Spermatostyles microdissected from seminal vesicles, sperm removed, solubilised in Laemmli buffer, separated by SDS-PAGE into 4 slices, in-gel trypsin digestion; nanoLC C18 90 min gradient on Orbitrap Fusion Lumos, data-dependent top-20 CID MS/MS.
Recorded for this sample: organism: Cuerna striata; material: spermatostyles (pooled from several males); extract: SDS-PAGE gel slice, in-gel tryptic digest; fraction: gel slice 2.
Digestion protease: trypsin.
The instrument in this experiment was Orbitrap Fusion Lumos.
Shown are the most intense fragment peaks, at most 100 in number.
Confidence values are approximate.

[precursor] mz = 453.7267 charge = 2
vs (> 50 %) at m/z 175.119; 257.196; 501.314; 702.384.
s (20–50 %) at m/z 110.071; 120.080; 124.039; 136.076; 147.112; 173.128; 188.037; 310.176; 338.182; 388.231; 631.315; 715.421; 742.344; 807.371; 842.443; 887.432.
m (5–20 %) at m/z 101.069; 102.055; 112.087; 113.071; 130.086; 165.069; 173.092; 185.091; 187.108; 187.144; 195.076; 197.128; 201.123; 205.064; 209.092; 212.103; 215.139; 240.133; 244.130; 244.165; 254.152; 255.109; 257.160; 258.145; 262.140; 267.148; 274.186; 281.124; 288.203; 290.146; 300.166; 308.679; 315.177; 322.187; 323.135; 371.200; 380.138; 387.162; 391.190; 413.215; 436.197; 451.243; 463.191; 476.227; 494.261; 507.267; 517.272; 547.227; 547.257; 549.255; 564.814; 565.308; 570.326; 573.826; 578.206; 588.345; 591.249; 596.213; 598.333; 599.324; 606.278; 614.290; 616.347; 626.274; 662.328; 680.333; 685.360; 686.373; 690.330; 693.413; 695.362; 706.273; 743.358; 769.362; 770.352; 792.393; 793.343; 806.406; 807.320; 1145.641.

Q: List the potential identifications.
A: GM(+15.99)NSLNVR
Chance of being right: 99%

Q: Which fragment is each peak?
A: 112.087 (imm R-NH3) | 175.119 (y(1)+) | 205.064 (b(2)+) | 255.109 (b(3)-CH4SO+) | 257.160 (y(2)-NH3+) | 274.186 (y(2)+) | 371.200 (y(3)-NH3+) | 388.231 (y(3)+) | 501.314 (y(4)+) | 588.345 (y(5)+) | 685.360 (y(6)-NH3+) | 702.384 (y(6)+)

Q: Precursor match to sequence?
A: From the calculated m/z, 453.7267, an error of -0.1 ppm follows.

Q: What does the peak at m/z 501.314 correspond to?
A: Peak m/z 501.314 -> y(4)+: the last 4 residues (LNVR), charge 1+.